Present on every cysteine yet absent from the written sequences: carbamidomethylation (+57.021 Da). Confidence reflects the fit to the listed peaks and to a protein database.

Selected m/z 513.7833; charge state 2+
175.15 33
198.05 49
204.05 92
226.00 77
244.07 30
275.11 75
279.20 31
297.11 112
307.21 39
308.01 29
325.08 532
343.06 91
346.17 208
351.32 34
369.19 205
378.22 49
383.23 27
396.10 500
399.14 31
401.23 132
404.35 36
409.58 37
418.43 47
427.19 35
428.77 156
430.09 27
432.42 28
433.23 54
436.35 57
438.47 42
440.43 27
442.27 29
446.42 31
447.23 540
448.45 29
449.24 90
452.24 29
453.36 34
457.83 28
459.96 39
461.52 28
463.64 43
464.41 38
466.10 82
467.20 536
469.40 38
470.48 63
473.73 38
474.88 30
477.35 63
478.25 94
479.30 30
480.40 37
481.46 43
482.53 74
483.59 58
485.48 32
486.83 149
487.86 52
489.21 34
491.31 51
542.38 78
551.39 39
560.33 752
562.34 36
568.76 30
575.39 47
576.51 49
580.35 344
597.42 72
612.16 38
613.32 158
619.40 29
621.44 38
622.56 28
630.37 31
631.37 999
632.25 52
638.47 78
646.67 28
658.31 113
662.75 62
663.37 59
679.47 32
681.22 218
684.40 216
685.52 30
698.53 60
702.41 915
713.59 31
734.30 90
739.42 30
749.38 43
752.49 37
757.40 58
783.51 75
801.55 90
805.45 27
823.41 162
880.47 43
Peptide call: NE(-h2o)VAALTAAGK
Est. probability: 0.85
Next best: something unlisted (0.15)
Mods: dehydration on E2
Formula: C44H75N13O15
Mass error: +1.4 ppm
Bonds covered: 9 of 10
Precursor neutral mass: 1025.552 Da
Order not shown by the fragments: N1-E2
Ions assigned: y2 (204.05); y3 (275.11); y4 (346.17); y5 (447.23); y6 (560.33); y7 (631.37); y8 (702.41); y9 (801.55); y9 2+ (401.23); b2 (226.00); b3 (325.08); b4 (396.10); b5 (467.20); b6 (580.35); b7 (681.22); b9 (823.41); b10 (880.47); y7-H2O (613.32); y8-H2O (684.40); b4-H2O (378.22); b5-H2O (449.24); b6-H2O (562.34); b7-H2O (663.37); b8-H2O (734.30); b9-H2O (805.45); a2 (198.05); a3 (297.11); y7 13C (632.25); y8-H2O 13C (685.52)

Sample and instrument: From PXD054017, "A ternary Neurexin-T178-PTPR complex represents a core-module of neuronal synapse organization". Species in the dataset: Mus musculus and Rattus norvegicus. Sample conditions: material: brain membrane fraction; treatment: affinity purification with anti-NRX1-3; method: Orbitrap Elite, CID top10. For digestion, trypsin was used. Fragments were measured at unit resolution, so match them within 0.5 m/z.